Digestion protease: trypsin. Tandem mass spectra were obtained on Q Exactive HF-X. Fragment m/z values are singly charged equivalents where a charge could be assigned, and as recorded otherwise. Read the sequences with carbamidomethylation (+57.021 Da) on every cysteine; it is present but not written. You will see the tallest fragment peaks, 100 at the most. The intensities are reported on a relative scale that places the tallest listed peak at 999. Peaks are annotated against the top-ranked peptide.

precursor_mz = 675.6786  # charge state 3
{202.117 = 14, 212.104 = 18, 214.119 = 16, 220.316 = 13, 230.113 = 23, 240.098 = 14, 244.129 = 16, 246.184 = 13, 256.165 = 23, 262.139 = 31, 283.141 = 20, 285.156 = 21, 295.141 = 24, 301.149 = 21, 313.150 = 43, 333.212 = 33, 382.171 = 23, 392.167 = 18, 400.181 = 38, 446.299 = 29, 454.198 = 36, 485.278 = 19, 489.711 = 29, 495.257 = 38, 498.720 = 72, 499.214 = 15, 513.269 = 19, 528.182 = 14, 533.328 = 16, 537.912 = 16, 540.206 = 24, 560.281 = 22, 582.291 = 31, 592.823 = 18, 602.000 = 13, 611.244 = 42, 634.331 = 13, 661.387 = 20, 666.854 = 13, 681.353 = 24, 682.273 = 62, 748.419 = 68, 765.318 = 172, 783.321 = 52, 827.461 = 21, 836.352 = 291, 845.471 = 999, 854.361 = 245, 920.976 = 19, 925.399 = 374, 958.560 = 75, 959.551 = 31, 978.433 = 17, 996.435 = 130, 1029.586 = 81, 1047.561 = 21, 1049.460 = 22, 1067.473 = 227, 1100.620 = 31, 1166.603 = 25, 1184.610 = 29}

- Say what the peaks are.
  246.184: y2 +VK | 333.212: y3 +S | 446.299: y4 +L | 533.328: y5 +S | 661.387: y6 +Q | 748.419: y7 +S | 845.471: y8 +P | 958.560: y9 +I | 1029.586: y10 +A | 1100.620: y11 +A | 540.206: b5 | 611.244: b6 +A | 682.273: b7 +A | 783.321: b8 +T | 392.167: b8 2+ | 854.361: b9 +A | 925.399: b10 +A | 996.435: b11 +A | 498.720: b11 2+ | 1067.473: b12 +A | 827.461: y8-H2O | 765.318: b8-H2O | 836.352: b9-H2O | 454.198: b10-H2O 2+ | 978.433: b11-H2O | 489.711: b11-H2O 2+ | 1049.460: b12-H2O | 214.119: int AAA | 244.129: int AAT | 256.165: int AAI | 285.156: int AAAA | 295.141: int PSQ-H2O | 313.150: int PSQ | 400.181: int PSQS | 513.269: int PSQSL

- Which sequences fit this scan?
  - AHDSEAATAAAAIPSQSLSVK 99%